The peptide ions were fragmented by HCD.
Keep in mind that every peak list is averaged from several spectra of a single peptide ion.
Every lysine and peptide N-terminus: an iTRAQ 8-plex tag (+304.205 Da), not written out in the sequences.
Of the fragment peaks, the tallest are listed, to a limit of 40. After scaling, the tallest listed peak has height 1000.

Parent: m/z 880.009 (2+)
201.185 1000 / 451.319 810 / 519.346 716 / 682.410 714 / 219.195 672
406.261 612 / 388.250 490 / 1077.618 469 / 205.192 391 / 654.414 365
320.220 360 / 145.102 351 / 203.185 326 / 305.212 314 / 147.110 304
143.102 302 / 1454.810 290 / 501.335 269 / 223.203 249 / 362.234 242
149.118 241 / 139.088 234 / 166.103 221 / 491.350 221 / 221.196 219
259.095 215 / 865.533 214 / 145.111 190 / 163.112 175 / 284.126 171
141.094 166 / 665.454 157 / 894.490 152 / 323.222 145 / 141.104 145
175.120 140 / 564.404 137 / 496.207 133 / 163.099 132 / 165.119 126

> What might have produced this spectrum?
TLYPDAETIK [99%]

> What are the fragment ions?
451.319 = y1, 519.346 = b2, 682.410 = b3, 406.261 = b1, 1077.618 = y7, 654.414 = a3, 305.212 = whole tag, 501.335 = b2-H2O, 491.350 = a2, 865.533 = y5, 284.126 = int(PDA), 665.454 = y3, 894.490 = b5, 564.404 = y2

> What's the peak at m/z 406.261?
You are looking at b1 at m/z 406.261, which corresponds to the first residue (T), charge 1+.